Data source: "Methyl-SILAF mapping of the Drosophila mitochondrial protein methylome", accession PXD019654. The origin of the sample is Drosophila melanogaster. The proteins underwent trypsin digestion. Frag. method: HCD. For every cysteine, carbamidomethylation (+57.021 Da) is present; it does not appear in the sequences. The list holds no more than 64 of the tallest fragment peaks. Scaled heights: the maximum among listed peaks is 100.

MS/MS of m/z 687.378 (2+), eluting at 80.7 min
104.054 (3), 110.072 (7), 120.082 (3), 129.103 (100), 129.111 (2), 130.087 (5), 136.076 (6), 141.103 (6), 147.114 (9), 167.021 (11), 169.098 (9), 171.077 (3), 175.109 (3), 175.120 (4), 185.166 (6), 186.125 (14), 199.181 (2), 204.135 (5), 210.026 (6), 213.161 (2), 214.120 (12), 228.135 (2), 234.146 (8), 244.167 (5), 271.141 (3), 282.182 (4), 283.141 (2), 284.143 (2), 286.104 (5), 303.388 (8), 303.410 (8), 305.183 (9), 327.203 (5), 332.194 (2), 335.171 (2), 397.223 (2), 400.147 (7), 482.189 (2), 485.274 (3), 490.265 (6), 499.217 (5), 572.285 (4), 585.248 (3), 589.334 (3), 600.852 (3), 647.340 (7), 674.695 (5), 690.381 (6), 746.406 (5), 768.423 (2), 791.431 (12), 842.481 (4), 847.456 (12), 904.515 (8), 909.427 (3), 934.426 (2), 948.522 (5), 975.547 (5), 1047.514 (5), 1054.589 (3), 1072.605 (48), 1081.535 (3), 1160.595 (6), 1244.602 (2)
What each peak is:
104.054 immonium M
129.103 y1-H2O
130.087 y1-NH3
147.114 y1
186.125 y2-H2O
204.135 y2
282.182 int. PAL
284.143 b2-H2O
305.183 y3
490.265 y5
589.334 y6
600.852 y12++
690.381 y7
791.431 y8
904.515 y9
975.547 y10
1054.589 y11-H2O
1072.605 y11
Call: (ac)-MKPALTTVNATGK
Chance of being right: 99%
Formula: C59H104N16O19S
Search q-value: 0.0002
Protein's organism: Drosophila melanogaster
Measured neutral mass: 1372.741 Da
Residues the ladder does not order: N9-A10